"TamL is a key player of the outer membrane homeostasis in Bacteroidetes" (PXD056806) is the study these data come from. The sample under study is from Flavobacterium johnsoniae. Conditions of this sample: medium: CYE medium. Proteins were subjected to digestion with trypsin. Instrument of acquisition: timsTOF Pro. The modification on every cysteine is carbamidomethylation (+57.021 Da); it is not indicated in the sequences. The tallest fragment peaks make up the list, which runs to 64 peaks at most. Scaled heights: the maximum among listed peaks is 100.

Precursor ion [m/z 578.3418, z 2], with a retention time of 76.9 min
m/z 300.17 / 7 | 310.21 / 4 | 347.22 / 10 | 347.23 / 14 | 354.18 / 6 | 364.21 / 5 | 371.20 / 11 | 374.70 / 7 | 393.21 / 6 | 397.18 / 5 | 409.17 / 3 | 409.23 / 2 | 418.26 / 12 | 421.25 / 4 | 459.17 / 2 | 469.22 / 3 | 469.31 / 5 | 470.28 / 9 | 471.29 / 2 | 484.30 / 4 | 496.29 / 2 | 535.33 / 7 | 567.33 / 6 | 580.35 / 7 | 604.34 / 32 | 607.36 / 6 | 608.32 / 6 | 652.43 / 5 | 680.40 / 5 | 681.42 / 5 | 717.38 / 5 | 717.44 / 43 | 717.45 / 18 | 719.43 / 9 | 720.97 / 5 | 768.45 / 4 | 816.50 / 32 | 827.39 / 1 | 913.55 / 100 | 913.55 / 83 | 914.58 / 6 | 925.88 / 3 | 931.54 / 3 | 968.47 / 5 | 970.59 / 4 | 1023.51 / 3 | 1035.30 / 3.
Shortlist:
1) ELPVLWAISK, probability 0.99
Modifications: none
Calculated mass: 1154.6699 Da
Precursor mass error: -0.8 ppm
Intensity explained: 47%
Bonds covered: 6 of 9
Neutral mass: 1154.669 Da
Ion assignments: 300.17 -> internal LW, 310.21 -> internal LPV, 347.23 -> y3, 418.26 -> y4, 421.25 -> b4-H2O, 470.28 -> internal VLWA, 496.29 -> internal PVLW, 567.33 -> internal PVLWA, 604.34 -> y5, 717.44 -> y6, 816.50 -> y7, 913.55 -> y8